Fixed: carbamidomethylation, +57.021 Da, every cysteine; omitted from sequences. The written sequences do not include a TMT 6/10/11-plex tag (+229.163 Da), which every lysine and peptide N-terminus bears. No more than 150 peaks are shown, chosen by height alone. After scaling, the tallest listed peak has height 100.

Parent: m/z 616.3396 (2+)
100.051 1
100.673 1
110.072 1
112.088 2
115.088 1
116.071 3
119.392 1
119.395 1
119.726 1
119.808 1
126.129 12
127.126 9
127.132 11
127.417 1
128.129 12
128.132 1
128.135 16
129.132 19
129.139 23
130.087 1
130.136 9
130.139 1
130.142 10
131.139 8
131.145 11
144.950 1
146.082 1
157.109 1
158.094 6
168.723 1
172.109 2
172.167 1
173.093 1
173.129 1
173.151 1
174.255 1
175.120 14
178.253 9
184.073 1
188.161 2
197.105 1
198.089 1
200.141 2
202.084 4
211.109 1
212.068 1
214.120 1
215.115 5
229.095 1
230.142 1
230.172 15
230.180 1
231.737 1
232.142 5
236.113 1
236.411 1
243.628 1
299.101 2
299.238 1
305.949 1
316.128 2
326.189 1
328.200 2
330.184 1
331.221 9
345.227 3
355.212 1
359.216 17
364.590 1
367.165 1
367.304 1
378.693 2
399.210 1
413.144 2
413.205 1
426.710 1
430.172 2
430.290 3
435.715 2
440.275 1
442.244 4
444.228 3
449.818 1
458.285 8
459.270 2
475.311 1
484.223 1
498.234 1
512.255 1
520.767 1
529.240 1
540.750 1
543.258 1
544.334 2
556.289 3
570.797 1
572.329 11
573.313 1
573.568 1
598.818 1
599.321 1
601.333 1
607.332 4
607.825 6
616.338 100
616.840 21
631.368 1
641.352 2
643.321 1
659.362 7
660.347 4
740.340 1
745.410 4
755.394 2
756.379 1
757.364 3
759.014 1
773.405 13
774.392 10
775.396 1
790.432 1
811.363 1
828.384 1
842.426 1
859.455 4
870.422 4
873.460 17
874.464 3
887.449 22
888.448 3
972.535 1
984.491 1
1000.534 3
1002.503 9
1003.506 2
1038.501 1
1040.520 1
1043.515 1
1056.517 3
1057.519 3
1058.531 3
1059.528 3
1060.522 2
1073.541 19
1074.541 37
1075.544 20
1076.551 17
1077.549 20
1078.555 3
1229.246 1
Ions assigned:
imm(R-NH3): 112.088
tag reporter: 126.129
tag reporter: 127.126
tag reporter: 127.132
tag reporter: 128.129
tag reporter: 128.132
tag reporter: 128.135
tag reporter: 129.132
tag reporter: 129.139
tag reporter: 130.136
tag reporter: 130.139
tag reporter: 130.142
tag reporter: 131.139
tag reporter: 131.145
y1-H2O: 157.109
y1-NH3: 158.094
y1: 175.120
internal NS-H2O: 184.073
internal NS: 202.084
internal VN: 214.120
y2-NH3: 215.115
internal NN: 229.095
y4(2+): 230.142
whole tag: 230.172
y2: 232.142
internal NSN: 316.128
y3-NH3: 328.200
a1: 331.221
y3: 345.227
b1: 359.216
y7-H2O(2+): 378.693
internal NSNN: 430.172
a2: 430.290
b2-H2O: 440.275
y4-NH3: 442.244
b2: 458.285
y4: 459.270
a3: 544.334
y5-NH3: 556.289
b3: 572.329
y5: 573.313
precursor-H2O(2+): 607.332
precursor-NH3(2+): 607.825
precursor(2+): 616.338
precursor(2+) iso1: 616.840
a4: 631.368
b4-H2O: 641.352
y6-NH3: 643.321
b4: 659.362
y6: 660.347
a5: 745.410
b5-H2O: 755.394
b5-NH3: 756.379
y7-NH3: 757.364
b5: 773.405
y7: 774.392
y7 iso1: 775.396
a6: 859.455
b6-NH3: 870.422
y8: 873.460
y8 iso1: 874.464
b6: 887.449
b6 iso1: 888.448
a7: 972.535
b7: 1000.534
b8-NH3: 1040.520
Top candidate: EVNSNNIGR
Confidence: confident
Calculated monoisotopic mass: 1230.6520 Da
Matched intensity: 70%
Cleavages seen: 8 of 8
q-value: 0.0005
From protein: Alkyl hydroperoxide reductase C (Dhaf_0476, B8FTZ4)
Residues: 135-143
Species: Desulfitobacterium hafniense
Neutral mass: 1230.665 Da
Specificity: one end was not made by the enzyme

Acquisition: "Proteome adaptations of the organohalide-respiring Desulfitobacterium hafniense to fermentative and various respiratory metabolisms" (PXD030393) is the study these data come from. The sample was taken from Desulfitobacterium hafniense DCB-2. Recorded for this sample: strain: DCB-2; material: cells; extract: OFF-Gel peptide fraction; fraction: 08. Proteins were cut into peptides with trypsin. Precursors were fragmented using HCD; instrument: Orbitrap Fusion Lumos.